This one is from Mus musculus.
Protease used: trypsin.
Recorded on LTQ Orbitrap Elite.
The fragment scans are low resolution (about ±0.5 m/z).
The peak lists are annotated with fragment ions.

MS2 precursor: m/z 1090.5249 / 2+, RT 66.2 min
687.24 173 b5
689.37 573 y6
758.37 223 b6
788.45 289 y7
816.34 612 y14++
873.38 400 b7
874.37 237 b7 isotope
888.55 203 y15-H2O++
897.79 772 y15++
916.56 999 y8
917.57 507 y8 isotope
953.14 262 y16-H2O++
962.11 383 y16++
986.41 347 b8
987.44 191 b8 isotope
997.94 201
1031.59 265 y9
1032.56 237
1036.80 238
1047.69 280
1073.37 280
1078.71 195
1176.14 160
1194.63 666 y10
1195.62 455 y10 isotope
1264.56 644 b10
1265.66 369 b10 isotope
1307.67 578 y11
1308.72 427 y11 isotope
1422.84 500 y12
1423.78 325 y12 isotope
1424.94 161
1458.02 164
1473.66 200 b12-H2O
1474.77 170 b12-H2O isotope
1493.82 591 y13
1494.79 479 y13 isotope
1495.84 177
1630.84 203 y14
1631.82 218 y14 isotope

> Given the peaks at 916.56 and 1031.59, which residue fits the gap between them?
Gap of 115.03 observed, consistent with residue mass 115.03 for aspartate (D).

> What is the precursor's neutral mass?
From (m/z − 1.00728) × 2 we get 2179.035 Da.

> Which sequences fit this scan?
WAEYHADIYDKVSGELQR, high, 99%